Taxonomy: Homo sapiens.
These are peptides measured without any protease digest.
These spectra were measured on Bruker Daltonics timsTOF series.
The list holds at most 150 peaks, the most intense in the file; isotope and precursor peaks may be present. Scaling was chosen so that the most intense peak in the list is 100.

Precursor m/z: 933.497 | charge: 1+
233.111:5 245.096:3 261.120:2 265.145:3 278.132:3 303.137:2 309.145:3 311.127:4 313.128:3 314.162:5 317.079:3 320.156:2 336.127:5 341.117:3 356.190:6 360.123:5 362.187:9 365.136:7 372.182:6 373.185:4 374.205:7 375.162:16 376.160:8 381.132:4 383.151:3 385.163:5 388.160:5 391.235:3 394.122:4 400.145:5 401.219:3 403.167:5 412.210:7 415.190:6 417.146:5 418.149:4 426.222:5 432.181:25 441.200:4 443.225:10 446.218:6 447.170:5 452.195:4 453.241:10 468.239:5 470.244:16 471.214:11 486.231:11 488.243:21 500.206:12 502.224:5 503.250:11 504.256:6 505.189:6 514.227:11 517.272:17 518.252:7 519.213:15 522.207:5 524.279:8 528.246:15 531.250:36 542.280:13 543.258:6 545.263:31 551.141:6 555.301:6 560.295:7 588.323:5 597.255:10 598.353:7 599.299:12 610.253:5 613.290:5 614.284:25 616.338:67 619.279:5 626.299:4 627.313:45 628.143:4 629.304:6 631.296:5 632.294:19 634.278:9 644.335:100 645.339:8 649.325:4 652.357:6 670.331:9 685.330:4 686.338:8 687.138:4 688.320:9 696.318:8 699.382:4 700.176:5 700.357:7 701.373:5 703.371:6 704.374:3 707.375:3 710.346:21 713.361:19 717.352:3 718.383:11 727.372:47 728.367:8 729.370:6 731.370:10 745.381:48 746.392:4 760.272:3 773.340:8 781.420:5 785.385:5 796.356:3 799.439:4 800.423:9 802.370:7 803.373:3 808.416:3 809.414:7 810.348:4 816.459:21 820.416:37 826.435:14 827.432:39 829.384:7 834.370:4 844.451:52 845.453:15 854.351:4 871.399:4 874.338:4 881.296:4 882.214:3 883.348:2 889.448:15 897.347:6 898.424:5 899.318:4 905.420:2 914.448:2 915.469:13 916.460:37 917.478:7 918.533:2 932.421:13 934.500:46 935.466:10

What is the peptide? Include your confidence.
LPYNGVTVA
Match probability: 0.99

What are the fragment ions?
261.120 internal PY, 372.182 internal NGVT, 374.205 b3, 375.162 internal PYN, 376.160 internal PYN isotope, 432.181 internal PYNG, 470.244 b4-H2O, 471.214 b4-NH3, 488.243 b4, 517.272 a5, 528.246 b5-NH3, 531.250 internal PYNGV, 542.280 y6-H2O, 545.263 b5, 560.295 y6, 616.338 a6, 627.313 b6-NH3, 632.294 internal PYNGVT, 644.335 b6, 645.339 b6 isotope, 727.372 b7-H2O, 728.367 b7-H2O isotope, 729.370 b7-H2O 2nd isotope, 745.381 b7, 746.392 b7 isotope, 816.459 a8, 820.416 y8, 826.435 b8-H2O, 827.432 b8-NH3, 844.451 b8, 845.453 b8 isotope, 915.469 precursor-H2O, 916.460 precursor-NH3, 917.478 precursor-NH3 isotope

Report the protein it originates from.
General transcription factor 3C polypeptide 2 (GTF3C2, Q8WUA4), residues 665 to 673.

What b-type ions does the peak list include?
b3, b4, b5, b6, b7 and b8.

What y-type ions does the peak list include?
y6 and y8.

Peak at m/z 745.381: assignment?
At m/z 745.381: b7, corresponding to the first 7 residues (LPYNGVT), charge 1+.